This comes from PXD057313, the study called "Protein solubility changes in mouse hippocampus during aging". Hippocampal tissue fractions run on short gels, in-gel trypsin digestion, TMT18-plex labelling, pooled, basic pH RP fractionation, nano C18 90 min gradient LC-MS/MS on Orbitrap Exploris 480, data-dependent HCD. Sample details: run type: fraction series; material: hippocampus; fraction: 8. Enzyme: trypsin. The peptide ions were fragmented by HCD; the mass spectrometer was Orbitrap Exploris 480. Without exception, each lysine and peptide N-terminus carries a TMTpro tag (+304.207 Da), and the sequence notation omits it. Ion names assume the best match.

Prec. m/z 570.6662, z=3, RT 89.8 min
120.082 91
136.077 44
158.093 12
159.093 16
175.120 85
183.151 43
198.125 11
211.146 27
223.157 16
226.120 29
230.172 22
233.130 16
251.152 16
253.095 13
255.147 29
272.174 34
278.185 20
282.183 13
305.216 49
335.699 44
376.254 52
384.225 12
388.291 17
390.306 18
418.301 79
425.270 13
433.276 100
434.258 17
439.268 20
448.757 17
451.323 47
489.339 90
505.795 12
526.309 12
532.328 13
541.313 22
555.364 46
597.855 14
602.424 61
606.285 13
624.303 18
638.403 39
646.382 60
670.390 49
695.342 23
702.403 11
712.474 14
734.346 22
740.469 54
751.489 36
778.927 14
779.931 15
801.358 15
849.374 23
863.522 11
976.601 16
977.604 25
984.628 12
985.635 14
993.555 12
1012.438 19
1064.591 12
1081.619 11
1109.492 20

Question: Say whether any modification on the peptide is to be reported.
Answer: Yes. To be listed: oxidation on M7.

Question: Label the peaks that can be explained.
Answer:
158.093: y1-17
175.120: y1
255.147: y2-17
272.174: y2
278.185: b2^2
305.216: tag ion
335.699: b3^2
384.225: b4^2
390.306: a1
418.301: b1
555.364: b2
638.403: y6-64
670.390: b3
702.403: y6
751.489: y7-64
976.601: y9-64

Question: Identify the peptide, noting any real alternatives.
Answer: LHDPQLM(ox)GIIPR - confident

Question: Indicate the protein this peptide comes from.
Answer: Kinesin heavy chain isoform 5A (Kif5a, P33175), residues 100 to 111; it is shared, with other genes numbering 4.